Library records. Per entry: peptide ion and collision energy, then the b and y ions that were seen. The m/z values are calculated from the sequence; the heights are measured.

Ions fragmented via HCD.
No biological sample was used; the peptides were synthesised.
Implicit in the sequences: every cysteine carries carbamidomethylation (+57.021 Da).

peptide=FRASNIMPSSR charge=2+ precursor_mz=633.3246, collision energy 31
175.119, 57 = y1; 262.151, 17 = y2; 304.177, 27 = b2; 375.214, 4 = b3; 446.236, 51 = y4
459.237, 13 = b8++; 559.790, 4 = y10++; 576.289, 17 = b5; 577.276, 51 = y5; 689.373, 41 = b6
690.360, 23 = y6; 804.403, 19 = y7; 820.413, 100 = b7; 891.435, 34 = y8; 962.472, 96 = y9
1004.498, 13 = b9; 1091.530, 18 = b10

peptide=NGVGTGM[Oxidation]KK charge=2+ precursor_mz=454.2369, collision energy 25
147.113, 7 = y1; 172.072, 34 = b2; 271.140, 48 = b3; 275.208, 2 = y2; 319.171, 4 = y6++
328.162, 2 = b4; 368.705, 15 = y7++; 381.184, 1 = b8++; 397.215, 22 = y8++; 422.243, 35 = y3
479.265, 5 = y4; 580.312, 8 = y5; 637.334, 100 = y6; 736.402, 11 = y7; 793.424, 3 = y8

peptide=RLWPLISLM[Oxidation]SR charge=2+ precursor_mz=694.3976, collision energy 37
175.119, 100 = y1; 262.151, 38 = y2; 270.192, 25 = b2; 456.272, 38 = b3; 666.409, 38 = b5
779.493, 38 = b6; 866.525, 50 = b7; 932.523, 25 = y8; 979.609, 25 = b8

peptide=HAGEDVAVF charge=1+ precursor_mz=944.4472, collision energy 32
209.103, 92 = b2; 266.125, 8 = b3; 395.167, 30 = b4; 510.194, 92 = b5; 609.263, 71 = b6
680.300, 100 = b7; 779.368, 50 = b8

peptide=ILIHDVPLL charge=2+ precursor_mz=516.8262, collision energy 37
132.102, 49 = y1; 227.175, 14 = b2; 245.186, 9 = y2; 296.676, 10 = b5++; 340.259, 1 = b3
342.239, 9 = y3; 346.211, 2 = b6++; 394.737, 2 = b7++; 477.318, 13 = b4; 592.345, 93 = b5
691.414, 100 = b6; 788.466, 7 = b7; 901.551, 3 = b8

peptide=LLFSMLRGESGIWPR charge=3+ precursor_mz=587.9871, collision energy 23
227.175, 18 = b2; 374.244, 2 = b3; 458.251, 2 = y3; 529.281, 1 = y9++; 585.823, 4 = y10++
651.343, 5 = y11++; 694.859, 21 = y12++; 715.389, 1 = y6; 768.393, 100 = y13++; 824.935, 9 = y14++

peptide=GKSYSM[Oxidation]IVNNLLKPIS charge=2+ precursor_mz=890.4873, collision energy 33
186.124, 26 = b2; 219.134, 11 = y2; 273.156, 10 = b3; 316.187, 100 = y3; 436.219, 7 = b4
444.282, 40 = y4; 523.251, 3 = b5; 555.766, 10 = b10++; 557.366, 6 = y5; 612.308, 10 = b11++
670.286, 9 = b6; 781.424, 7 = b14++; 783.371, 14 = b7; 882.439, 10 = b8; 898.536, 5 = y8
996.482, 10 = b9; 997.604, 5 = y9; 1110.525, 12 = b10; 1223.609, 20 = b11; 1336.693, 18 = b12
1344.755, 5 = y12; 1464.788, 13 = b13